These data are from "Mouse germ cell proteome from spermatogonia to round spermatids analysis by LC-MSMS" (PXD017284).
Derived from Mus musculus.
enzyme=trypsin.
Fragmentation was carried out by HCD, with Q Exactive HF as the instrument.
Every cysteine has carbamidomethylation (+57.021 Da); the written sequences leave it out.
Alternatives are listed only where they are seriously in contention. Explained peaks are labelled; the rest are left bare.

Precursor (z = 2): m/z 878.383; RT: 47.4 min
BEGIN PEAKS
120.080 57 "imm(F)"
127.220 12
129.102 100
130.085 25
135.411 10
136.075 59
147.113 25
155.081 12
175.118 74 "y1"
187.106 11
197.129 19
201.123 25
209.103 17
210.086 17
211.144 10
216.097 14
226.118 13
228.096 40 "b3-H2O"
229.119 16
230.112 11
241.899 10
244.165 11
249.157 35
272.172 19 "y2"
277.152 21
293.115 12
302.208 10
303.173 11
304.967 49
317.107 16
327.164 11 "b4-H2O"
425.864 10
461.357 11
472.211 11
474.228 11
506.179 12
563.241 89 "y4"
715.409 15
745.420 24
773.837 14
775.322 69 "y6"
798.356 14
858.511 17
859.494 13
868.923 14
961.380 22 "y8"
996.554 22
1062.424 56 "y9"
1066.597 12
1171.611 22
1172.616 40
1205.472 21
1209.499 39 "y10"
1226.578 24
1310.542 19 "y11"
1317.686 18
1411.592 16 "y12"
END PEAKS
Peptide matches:
1. ASSVTTFTGEPN[+0.9840]MCPR | 0.99
Mods: deamidation on N12 | Elemental formula: C72H114N20O27S2 | Explained intensity: 36% | Cleavages seen: 9 of 15 | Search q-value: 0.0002 | Protein's organism: Mus musculus | Measured neutral mass: 1754.751 Da